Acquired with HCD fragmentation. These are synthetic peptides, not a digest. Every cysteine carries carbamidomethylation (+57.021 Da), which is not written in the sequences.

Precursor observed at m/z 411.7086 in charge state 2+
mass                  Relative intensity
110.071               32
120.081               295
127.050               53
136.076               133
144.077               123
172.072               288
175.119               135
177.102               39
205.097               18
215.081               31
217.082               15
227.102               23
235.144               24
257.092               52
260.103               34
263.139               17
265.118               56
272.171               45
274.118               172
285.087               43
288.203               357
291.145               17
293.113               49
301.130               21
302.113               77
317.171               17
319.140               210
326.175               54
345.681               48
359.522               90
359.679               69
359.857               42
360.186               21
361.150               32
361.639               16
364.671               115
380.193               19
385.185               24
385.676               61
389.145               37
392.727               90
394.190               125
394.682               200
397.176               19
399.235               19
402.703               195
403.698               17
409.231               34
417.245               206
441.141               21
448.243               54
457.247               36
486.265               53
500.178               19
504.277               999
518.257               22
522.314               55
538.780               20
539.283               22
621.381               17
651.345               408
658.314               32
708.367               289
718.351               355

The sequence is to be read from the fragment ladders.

The precursor at m/z 411.7086 with charge 2+ has a neutral mass of 821.403 Da.

Take water plus a proton (19.018) as the start and read the y series from the C-terminus:
y1 175.119: +156.101 = R
y2 288.203: +113.084 = L/I
y3 417.245: +129.042 = E
y4 504.277: +87.032 = S
y5 651.345: +147.068 = F
y6 708.367: +57.022 = G
Interval from the last y ion to the full peptide (MH+): 114.04 = N

Series: b; read from: N-terminus; start: a proton (1.007):
b2 172.072: +171.065 = maybe G + N; order not shown
b3 319.140: +147.068 = F

The match is NGFSEIR (calculated mass 821.403 Da). Note that the steps do not separate L from I.

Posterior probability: 99%
Assigned peaks: y4 = 504.277, y5 = 651.345, y2 = 288.203, imm. F = 120.081, y6 = 708.367, b2 = 172.072, b3 = 319.140, y3 = 417.245, precursor-18^2 = 402.703, y1 = 175.119, a2 = 144.077, b3-17 = 302.113, y5^2 = 326.175, y4-18 = 486.265, y6-18^2 = 345.681, int GF-28 = 177.102, b4-17 = 389.145, b3-18 = 301.130, y3-18 = 399.235, int GF = 205.097, a3 = 291.145, y5-18^2 = 317.171, int SE = 217.082